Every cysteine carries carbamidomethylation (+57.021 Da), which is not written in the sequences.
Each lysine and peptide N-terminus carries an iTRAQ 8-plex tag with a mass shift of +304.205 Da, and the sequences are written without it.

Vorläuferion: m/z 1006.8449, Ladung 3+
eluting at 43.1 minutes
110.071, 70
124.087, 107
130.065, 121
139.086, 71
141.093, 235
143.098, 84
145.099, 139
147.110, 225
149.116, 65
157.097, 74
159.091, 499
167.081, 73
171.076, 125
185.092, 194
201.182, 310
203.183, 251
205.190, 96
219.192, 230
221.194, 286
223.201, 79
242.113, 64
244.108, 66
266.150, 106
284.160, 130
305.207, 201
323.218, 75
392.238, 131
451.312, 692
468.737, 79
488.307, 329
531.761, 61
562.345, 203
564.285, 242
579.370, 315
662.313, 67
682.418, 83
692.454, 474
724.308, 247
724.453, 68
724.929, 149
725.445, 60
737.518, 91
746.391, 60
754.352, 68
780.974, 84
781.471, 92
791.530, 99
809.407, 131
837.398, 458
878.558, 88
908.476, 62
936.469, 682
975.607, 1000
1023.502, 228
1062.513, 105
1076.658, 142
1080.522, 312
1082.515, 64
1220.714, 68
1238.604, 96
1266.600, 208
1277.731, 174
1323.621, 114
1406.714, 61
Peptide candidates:
1. SGDCIVSGWGTTSEGGSTPSVLQK, 0.99
PTMs: only the fixed ones | Calculated mass: 3017.5225 Da | Mass error: -3.2 ppm | Backbone bonds with an ion: 18 of 23 | Precursor neutral mass: 3017.513 Da | Peptide ends: one end was not made by the enzyme | Order not fixed by the main ion series: G2-D3, T11-E14, G16-S17
Fragment assignments:
451.31 → y1 +K
579.37 → y2 +Q
692.45 → y3 +L
791.53 → y4 +V
878.56 → y5 +S
975.61 → y6 +P
488.31 → y6²⁺
1076.66 → y7 +T
1220.71 → y9 +GS
1277.73 → y10 +G
392.24 → b1 +S
564.29 → b3 +GD
724.31 → b4 +C
837.40 → b5 +I
936.47 → b6 +V
1023.50 → b7 +S
1080.52 → b8 +G
1266.60 → b9 +W
1323.62 → b10 +G
562.35 → y2-NH3
1062.51 → b8-H2O
809.41 → a5
908.48 → a6
1238.60 → a9
157.10 → int(PS-CO)
167.08 → int(PS-H2O)
185.09 → int(PS)
244.11 → int(GW)
266.15 → int(PSV-H2O)
284.16 → int(PSV)
159.09 → Imm-W

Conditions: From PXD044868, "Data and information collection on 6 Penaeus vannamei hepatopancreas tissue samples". Source species: Penaeus vannamei. Sample conditions: material: hepatopancreas; treatment: white spot syndrome virus infection; time: 12 h post infection. Peptides were produced with trypsin as the protease. Acquired on Q Exactive HF.